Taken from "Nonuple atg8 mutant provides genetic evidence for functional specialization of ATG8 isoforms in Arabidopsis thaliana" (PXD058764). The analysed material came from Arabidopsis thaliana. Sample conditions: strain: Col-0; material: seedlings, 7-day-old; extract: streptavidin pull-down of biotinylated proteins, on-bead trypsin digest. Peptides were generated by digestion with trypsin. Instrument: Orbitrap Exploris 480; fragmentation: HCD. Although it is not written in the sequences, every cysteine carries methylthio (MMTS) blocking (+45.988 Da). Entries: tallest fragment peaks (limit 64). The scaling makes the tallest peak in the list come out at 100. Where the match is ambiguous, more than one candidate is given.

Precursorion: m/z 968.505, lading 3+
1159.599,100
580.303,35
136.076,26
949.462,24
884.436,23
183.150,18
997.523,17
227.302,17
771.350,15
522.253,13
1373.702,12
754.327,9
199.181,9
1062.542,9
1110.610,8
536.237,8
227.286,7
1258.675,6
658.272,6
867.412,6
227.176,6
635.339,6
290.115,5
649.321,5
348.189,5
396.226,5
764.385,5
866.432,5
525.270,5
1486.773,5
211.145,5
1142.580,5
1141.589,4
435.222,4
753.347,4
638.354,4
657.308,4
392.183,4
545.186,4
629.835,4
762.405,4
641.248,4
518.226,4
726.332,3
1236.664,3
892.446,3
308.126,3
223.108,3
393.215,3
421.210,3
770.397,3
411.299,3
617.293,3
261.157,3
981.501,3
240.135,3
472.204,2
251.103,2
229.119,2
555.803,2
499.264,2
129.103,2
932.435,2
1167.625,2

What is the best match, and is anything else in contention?
LINDDEALLIGSYLDVPIGQEISSSGGK [good]

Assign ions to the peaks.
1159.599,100 y12
580.303,35 y12++
136.076,26 imm. Y
949.462,24 y10
884.436,23 b8
183.150,18 internal PI-CO
997.523,17 b9
227.302,17 ?
771.350,15 b7
522.253,13 y6
1373.702,12 y14
754.327,9 b7-NH3
199.181,9 a2
1062.542,9 y11
1110.610,8 b10
536.237,8 ?
227.286,7 ?
1258.675,6 y13
658.272,6 ?
867.412,6 b8-NH3
227.176,6 b2
635.339,6 y7
290.115,5 internal GSY-H2O
649.321,5 ?
348.189,5 y4
396.226,5 internal PIGQ
764.385,5 y8
866.432,5 b8-H2O
525.270,5 internal PIGQE
1486.773,5 y15
211.145,5 internal PI
1142.580,5 y12-NH3
1141.589,4 y12-H2O
435.222,4 y5
753.347,4 b7-H2O
638.354,4 internal PIGQEI
657.308,4 ?
392.183,4 internal YLD
545.186,4 ?
629.835,4 y13++
762.405,4 ?
641.248,4 ?
518.226,4 ?
726.332,3 ?
1236.664,3 b12-H2O
892.446,3 y9
308.126,3 internal GSY
223.108,3 internal SY-CO
393.215,3 ?
421.210,3 internal IGSY
770.397,3 ?
411.299,3 internal ALLI
617.293,3 ?
261.157,3 y3
981.501,3 ?
240.135,3 ?
472.204,2 ?
251.103,2 internal SY
229.119,2 internal LD
555.803,2 ?
499.264,2 ?
129.103,2 y1-H2O
932.435,2 y10-NH3
1167.625,2 b11

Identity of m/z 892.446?
The peak at m/z 892.446 is y9: the last 9 residues (QEISSSGGK), charge 1+.